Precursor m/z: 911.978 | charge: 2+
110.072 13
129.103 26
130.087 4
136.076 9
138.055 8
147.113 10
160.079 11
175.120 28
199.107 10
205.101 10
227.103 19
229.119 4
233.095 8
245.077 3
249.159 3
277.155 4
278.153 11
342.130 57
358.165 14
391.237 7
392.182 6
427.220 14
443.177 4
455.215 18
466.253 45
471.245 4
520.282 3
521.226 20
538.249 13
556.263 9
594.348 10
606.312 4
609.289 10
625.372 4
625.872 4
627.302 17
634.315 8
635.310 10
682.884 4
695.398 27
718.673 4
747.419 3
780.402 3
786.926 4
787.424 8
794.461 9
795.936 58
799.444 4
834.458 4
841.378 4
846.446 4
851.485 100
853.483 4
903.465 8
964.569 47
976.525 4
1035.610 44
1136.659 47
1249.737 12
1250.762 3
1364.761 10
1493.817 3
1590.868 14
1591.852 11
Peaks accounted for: 175.120 = y1+ +R, 466.253 = y4+ +PGH, 594.348 = y5+ +K, 695.398 = y6+ +T, 794.461 = y7+ +V, 851.485 = y8+ +G, 964.569 = y9+ +I, 1035.610 = y10+ +A, 1136.659 = y11+ +T, 1249.737 = y12+ +L, 625.372 = y12++, 1364.761 = y13+ +D, 682.884 = y13++, 1493.817 = y14+ +E, 747.419 = y14++, 1590.868 = y15+ +P, 795.936 = y15++, 846.446 = y16++ +T, 233.095 = b2+ +MT, 834.458 = y8-NH3+, 786.926 = y15-H2O++, 787.424 = y15-NH3++, 841.378 = b8-H2O+, 205.101 = a2+, 903.465 = prec-NH3++, 199.107 = internal TP, 227.103 = internal PE, 229.119 = internal DL, 245.077 = internal ED, 342.130 = internal PED, 443.177 = internal TPED, 455.215 = internal PEDL, 556.263 = internal PEDLT, 627.302 = internal PEDLTA, 110.072 = imm. H, 625.872 = y12++ iso1
First choice: MTPEDLTAIGVTKPGHR (prob. 99%)
Modifications: none | Formula: C78H131N23O25S | Calculated mass: 1821.9407 Da | Explained intensity: 74% | Order taken from the database: P14-H16

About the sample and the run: organism=Homo sapiens. Conditions of this sample: material: kidney tissue; method: LC-MS/MS, Q Exactive HF. The protein sample was treated with trypsin for digestion. Ion dissociation was performed by HCD.